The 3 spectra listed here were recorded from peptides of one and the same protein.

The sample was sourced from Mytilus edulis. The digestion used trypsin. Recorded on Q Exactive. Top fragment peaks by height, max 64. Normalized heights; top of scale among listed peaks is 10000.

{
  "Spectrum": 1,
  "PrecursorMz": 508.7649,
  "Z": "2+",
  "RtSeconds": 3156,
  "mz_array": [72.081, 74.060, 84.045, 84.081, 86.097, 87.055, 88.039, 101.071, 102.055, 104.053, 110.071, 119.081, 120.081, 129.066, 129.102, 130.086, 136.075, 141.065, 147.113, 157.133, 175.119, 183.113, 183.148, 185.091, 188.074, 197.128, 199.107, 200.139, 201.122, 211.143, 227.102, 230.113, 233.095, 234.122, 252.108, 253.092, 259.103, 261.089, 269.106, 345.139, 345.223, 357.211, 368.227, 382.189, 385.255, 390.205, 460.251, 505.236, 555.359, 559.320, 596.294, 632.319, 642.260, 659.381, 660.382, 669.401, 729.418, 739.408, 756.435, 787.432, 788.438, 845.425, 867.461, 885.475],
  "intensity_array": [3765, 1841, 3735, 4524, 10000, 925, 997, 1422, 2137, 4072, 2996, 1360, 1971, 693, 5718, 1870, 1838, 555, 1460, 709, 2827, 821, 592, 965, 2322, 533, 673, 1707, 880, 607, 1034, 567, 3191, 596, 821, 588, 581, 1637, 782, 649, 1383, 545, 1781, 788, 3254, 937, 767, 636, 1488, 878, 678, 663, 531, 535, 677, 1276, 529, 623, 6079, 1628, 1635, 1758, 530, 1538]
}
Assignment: MESNGLPLR
Estimated probability: 0.99
Other possibilities: none in contention
Fragment assignments:
- y1, 175.119
- y3, 385.255
- y5, 555.359
- y6, 669.401
- y7, 756.435
- y8, 885.475
- b2, 261.089
- y3-NH3, 368.227
- y7-NH3, 739.408
- y8-H2O, 867.461
- a2, 233.095
- internal SNG, 259.103
- E-H2O immonium, 84.045
- L/I immonium, 86.097
- N immonium, 87.055
- E immonium, 102.055
- M immonium, 104.053

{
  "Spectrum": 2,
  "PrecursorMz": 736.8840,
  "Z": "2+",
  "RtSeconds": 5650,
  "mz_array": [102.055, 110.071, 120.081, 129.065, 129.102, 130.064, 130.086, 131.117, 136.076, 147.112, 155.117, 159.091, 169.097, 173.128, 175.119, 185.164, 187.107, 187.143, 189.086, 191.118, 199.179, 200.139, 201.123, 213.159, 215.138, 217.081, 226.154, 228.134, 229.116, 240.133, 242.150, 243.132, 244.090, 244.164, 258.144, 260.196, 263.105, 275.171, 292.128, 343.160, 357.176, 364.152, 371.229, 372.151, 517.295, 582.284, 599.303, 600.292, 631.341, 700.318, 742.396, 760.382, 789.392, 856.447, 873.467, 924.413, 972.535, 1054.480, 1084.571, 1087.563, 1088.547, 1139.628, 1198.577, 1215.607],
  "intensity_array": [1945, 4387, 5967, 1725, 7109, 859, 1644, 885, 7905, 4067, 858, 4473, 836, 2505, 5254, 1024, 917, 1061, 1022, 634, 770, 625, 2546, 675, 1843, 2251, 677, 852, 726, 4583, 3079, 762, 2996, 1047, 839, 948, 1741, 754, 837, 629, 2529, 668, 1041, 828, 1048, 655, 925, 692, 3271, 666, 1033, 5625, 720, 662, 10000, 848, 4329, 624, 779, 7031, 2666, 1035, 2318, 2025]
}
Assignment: GSLQDVLENEQIK
Estimated probability: 0.99
Other possibilities: none in contention
Fragment assignments:
- y1, 147.112
- y2, 260.196
- y4, 517.295
- y5, 631.341
- y6, 760.382
- y7, 873.467
- y8, 972.535
- y9, 1087.563
- y10, 1215.607
- b3, 258.144
- b6, 600.292
- y1-H2O, 129.102
- y1-NH3, 130.086
- y3-NH3, 371.229
- y7-NH3, 856.447
- y10-NH3, 1198.577
- y10-H2O++, 599.303
- b3-H2O, 240.133
- b6-H2O, 582.284
- internal QDV, 343.160
- internal LQD, 357.176
- internal NEQ, 372.151
- E immonium, 102.055

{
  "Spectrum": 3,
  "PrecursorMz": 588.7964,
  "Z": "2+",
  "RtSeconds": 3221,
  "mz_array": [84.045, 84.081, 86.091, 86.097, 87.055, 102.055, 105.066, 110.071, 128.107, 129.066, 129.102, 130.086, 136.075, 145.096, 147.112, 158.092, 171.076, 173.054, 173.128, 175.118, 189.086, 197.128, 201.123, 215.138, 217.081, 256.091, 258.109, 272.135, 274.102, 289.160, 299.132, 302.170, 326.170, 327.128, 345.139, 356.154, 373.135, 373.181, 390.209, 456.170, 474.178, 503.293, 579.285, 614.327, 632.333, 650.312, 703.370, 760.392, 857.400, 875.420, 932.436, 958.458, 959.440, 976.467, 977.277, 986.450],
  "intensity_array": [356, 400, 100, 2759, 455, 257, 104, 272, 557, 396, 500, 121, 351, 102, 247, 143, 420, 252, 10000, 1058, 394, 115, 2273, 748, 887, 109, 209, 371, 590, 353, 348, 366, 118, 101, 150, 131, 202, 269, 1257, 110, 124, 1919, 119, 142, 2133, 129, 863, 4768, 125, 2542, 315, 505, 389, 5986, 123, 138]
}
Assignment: SITDGAEITNR
Estimated probability: 0.99
Other possibilities: none in contention
Fragment assignments:
- y1, 175.118
- y2, 289.160
- y3, 390.209
- y4, 503.293
- y5, 632.333
- y6, 703.370
- y7, 760.392
- y8, 875.420
- y9, 976.467
- b2, 201.123
- b3, 302.170
- y1-NH3, 158.092
- y2-NH3, 272.135
- y3-NH3, 373.181
- y5-H2O, 614.327
- y8-H2O, 857.400
- y9-H2O, 958.458
- y9-NH3, 959.440
- a2, 173.128
- internal GA, 129.066
- internal DG, 173.054
- internal TD-CO, 189.086
- internal IT-H2O, 197.128
- internal IT, 215.138
- internal TD, 217.081
- internal TDG-H2O, 256.091
- internal GAE, 258.109
- internal TDG, 274.102
- internal TDGA, 345.139
- internal DGAE, 373.135
- E-H2O immonium, 84.045
- L/I immonium, 86.097
- N immonium, 87.055
- E immonium, 102.055

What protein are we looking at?
Guanylate cyclase (MEDL_48996, A0A8S3TZ56).

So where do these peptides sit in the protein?
SITDGAEITNR (357-367), GSLQDVLENEQIK (613-625), MESNGLPLR (1005-1013).

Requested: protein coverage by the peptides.
3% coverage, from 33 of 1066 residues.